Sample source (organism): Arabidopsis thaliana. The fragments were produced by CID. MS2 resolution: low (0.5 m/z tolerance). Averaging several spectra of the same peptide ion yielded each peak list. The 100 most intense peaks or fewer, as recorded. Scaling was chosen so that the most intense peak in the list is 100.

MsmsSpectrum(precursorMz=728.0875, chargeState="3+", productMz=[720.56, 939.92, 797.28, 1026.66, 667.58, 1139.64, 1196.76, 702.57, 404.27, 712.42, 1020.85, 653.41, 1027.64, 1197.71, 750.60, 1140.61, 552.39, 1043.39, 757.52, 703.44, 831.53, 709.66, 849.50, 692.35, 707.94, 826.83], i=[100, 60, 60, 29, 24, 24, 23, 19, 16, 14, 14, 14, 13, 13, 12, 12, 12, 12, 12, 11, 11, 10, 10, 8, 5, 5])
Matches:
  [iTRAQ8plex]-VSGLFFAIGHEPATK[iTRAQ8plex], 99%
Calculated mass: 2181.2407 Da
Explained intensity: 51%
Bonds covered: 6 of 14
Peaks accounted for: y4 = 720.56, b7 = 1026.66, b10^2 = 667.58, b8 or y8-NH3 = 1139.64, b9 = 1196.76, b1 = 404.27, b7+i = 1027.64, b9+i = 1197.71, y2 = 552.39, y5-H2O = 831.53, y5 = 849.50